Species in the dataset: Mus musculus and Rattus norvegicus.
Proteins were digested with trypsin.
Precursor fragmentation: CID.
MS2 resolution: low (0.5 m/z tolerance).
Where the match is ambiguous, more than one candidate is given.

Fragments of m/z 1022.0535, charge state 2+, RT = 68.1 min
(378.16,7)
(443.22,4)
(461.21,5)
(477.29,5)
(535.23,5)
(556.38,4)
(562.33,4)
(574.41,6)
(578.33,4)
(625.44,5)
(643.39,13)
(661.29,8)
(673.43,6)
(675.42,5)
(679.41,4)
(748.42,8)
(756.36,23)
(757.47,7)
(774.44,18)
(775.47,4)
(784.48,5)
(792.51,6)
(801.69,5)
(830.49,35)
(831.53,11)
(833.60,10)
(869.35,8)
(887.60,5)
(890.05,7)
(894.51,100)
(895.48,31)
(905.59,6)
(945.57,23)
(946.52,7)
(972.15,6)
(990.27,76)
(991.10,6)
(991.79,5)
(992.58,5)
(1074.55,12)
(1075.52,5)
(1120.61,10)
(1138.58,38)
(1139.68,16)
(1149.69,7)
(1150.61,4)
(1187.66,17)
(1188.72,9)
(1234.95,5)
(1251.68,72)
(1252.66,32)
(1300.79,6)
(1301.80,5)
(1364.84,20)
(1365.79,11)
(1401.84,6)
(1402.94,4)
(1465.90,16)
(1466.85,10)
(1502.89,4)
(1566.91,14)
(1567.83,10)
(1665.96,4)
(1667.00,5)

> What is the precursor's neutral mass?
2042.092 Da, where the mass equals 2 times (m/z − 1.00728).

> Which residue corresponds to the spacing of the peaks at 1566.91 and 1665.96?
The gap is 99.05, which matches valine (V), residue mass 99.07.

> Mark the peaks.
535.23 y4, 894.51 y7, 1138.58 y9, 1251.68 y10, 1364.84 y11, 1465.90 y12, 1566.91 y13, 1665.96 y14, 833.60 y14²⁺, 890.05 y15²⁺, 378.16 b3, 477.29 b4, 578.33 b5, 679.41 b6, 792.51 b7, 905.59 b8, 1149.69 b10, 1120.61 y9-H2O, 661.29 b6-H2O, 774.44 b7-H2O, 887.60 b8-H2O, 775.47 b7-H2O isotope, 895.48 y7 isotope, 1139.68 y9 isotope, 1150.61 b10 isotope, 1252.66 y10 isotope, 1365.79 y11 isotope, 1466.85 y12 isotope, 1567.83 y13 isotope, 1667.00 y14 isotope

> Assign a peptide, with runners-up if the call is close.
TYIVTTILEDPYVM[Oxidation]LKK
Reliability: confident, 99%

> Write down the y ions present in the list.
y4, y7, y9, y10, y11, y12, y13, y14 and y15.